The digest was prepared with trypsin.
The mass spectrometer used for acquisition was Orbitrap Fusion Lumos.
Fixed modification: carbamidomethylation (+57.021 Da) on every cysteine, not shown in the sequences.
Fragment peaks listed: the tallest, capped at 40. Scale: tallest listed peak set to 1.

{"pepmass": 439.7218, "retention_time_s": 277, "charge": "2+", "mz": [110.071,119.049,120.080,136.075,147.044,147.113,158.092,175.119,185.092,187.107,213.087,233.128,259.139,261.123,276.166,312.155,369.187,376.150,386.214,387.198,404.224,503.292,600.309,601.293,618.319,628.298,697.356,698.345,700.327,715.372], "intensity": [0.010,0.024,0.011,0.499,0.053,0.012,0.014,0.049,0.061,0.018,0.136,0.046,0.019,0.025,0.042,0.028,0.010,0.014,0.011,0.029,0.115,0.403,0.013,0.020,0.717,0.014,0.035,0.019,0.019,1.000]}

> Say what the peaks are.
mz,ion
715.372,y6+
618.319,y5+
136.075,immonium Y
503.292,y4+
213.087,PD internal
404.224,y3+
185.092,PD-CO internal
175.119,y1+
233.128,a2+
276.166,y2+
697.356,y6-H2O+
387.198,y3-NH3+
312.155,PDV internal
261.123,b2+
601.293,y5-NH3+
259.139,y2-NH3+
698.345,y6-NH3+
376.150,b3+
158.092,y1-NH3+
600.309,y5-H2O+
386.214,y3-H2O+

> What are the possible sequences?
#1 YPDVQTR | secure

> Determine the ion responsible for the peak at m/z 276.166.
m/z 276.166 is due to y2+, that is, the last 2 residues (TR), charge 1+.